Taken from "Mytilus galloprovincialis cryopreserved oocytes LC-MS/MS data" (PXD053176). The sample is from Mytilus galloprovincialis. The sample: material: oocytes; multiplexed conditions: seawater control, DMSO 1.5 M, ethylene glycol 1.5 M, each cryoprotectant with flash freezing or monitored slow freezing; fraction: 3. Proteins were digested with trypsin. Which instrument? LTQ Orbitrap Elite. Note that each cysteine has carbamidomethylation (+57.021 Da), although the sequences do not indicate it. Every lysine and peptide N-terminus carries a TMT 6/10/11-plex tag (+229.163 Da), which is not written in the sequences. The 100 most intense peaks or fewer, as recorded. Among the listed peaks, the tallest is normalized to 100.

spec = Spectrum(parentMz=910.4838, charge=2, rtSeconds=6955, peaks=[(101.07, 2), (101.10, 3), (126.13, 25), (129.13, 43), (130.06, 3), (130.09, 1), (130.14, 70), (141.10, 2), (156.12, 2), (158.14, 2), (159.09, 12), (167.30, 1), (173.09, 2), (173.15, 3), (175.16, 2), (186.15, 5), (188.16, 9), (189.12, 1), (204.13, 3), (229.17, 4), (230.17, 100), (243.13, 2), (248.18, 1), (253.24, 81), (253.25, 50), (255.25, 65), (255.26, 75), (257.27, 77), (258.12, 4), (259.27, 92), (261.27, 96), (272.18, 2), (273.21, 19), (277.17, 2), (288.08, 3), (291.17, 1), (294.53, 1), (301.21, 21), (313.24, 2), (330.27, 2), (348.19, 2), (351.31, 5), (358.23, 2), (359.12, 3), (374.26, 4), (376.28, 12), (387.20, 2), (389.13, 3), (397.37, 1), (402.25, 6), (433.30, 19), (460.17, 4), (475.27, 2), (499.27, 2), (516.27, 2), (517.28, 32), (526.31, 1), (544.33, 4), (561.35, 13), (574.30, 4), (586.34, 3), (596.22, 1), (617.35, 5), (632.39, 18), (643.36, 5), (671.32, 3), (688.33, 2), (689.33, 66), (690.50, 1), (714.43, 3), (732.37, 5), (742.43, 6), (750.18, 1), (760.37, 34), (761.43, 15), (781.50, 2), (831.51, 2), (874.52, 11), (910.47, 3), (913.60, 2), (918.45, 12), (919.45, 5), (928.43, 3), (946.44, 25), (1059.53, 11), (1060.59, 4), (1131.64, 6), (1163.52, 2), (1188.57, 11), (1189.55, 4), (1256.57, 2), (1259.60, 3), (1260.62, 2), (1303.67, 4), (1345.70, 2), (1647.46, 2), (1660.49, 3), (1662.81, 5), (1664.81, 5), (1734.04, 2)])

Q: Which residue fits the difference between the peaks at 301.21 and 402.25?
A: That is a gap of 101.04, so it matches threonine (T) (residue mass 101.05).

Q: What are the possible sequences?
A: ATN[+0.9840]GDAWLEAQGK
Confidence: near certain, 99%

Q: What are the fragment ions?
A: imm Q = 101.07, tag reporter = 126.13, tag reporter = 129.13, tag reporter = 130.14, imm W = 159.09, cleaved tag = 230.17, a1 = 273.21, internal-N[+0.9840]GD = 288.08, b1 = 301.21, internal-N[+0.9840]GDA = 359.12, a2 = 374.26, y1 = 376.28, internal-TN[+0.9840]GD = 389.13, b2 = 402.25, y2 = 433.30, b3-H2O = 499.27, b3 = 517.28, y3-NH3 = 544.33, y3 = 561.35, b4 = 574.30, y4 = 632.39, b5-H2O = 671.32, b5 = 689.33, a6 = 732.37, b6 = 760.37, y5 = 761.43, y6 = 874.52, a7 = 918.45, b7-H2O = 928.43, b7 = 946.44, b8 = 1059.53, y7 = 1060.59, y8 = 1131.64, b9 = 1188.57, b10 = 1259.60

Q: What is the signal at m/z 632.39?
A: m/z 632.39, ion y4, the last 4 residues (AQGK), charge 1+.

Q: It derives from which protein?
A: Molecular chaperone DnaK (MGAL_10B029984, A0A8B6FW92), residues 145 to 157.

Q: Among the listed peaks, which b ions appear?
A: b1, b2, b3, b4, b5, b6, b7, b8, b9 and b10.

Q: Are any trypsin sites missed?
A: None were missed.